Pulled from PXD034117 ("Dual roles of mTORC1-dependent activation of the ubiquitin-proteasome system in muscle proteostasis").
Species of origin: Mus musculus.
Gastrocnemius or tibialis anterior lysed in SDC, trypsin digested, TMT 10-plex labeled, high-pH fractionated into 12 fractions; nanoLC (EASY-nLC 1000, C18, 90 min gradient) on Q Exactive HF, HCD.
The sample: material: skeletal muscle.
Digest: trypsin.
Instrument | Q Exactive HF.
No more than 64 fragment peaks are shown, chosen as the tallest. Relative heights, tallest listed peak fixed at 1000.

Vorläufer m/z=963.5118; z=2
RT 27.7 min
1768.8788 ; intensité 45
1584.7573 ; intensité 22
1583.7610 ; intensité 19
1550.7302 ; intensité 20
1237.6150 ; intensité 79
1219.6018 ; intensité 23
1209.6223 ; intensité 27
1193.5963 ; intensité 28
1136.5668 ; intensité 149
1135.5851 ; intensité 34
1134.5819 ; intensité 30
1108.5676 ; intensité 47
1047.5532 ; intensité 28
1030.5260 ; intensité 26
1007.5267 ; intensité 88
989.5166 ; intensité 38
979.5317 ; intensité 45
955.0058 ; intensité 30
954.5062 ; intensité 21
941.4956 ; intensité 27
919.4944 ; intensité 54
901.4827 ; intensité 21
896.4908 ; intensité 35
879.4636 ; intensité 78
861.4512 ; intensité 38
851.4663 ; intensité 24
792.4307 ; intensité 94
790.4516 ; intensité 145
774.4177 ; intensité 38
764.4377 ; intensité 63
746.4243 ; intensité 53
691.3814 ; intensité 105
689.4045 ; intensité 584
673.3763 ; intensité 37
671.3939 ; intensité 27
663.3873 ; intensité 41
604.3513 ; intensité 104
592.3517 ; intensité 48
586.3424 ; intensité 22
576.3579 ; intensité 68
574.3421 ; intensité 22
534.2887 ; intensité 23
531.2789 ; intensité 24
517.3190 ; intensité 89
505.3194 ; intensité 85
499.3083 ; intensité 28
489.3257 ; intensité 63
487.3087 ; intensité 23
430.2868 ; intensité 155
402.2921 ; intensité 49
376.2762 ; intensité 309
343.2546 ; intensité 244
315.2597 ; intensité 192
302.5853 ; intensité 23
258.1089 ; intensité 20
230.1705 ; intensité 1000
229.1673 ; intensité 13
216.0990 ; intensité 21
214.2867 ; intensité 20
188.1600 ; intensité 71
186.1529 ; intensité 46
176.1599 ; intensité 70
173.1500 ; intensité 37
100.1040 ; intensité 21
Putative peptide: [TMT6plex]-LSSSSTSQETPSEK[TMT6plex], probability 0.99
Theoretical neutral mass: 1924.9995 Da | Matched intensity: 90% | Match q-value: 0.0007 | Source protein: Protein FAM210A (Fam210a, Q8BGY7) | Protein's organism: Mus musculus | Peptide ends: one end was not made by the enzyme
What each peak is:
m/z 230.1705: intact tag
m/z 689.4045: y4
m/z 376.2762: y1
m/z 343.2546: b1
m/z 315.2597: a1
m/z 430.2868: b2
m/z 1136.5668: b9
m/z 790.4516: y5
m/z 691.3814: b5
m/z 604.3513: b4
m/z 792.4307: b6
m/z 517.3190: b3
m/z 1007.5267: b8
m/z 505.3194: y2
m/z 1237.6150: b10
m/z 879.4636: b7
m/z 576.3579: a4
m/z 489.3257: a3
m/z 764.4377: a6
m/z 919.4944: y6
m/z 402.2921: a2
m/z 592.3517: y3
m/z 1108.5676: a9
m/z 979.5317: a8
m/z 663.3873: a5
m/z 861.4512: b7-H2O
m/z 774.4177: b6-H2O
m/z 989.5166: b8-H2O
m/z 673.3763: b5-H2O
m/z 1135.5851: y8 13C
m/z 955.0058: prec-H2O^2 13C
m/z 1134.5819: y8
m/z 499.3083: b3-H2O
m/z 1047.5532: y7
m/z 671.3939: y4-H2O
m/z 1209.6223: a10
m/z 1030.5260: y7-NH3
m/z 851.4663: a7
m/z 487.3087: y2-H2O
m/z 1219.6018: b10-H2O
m/z 1584.7573: y13 13C
m/z 574.3421: y3-H2O
m/z 586.3424: b4-H2O
m/z 216.0990: internal-SQ
m/z 901.4827: y6-H2O
m/z 954.5062: prec-H2O^2
m/z 258.1089: internal-QE
m/z 1550.7302: b13
m/z 1583.7610: y13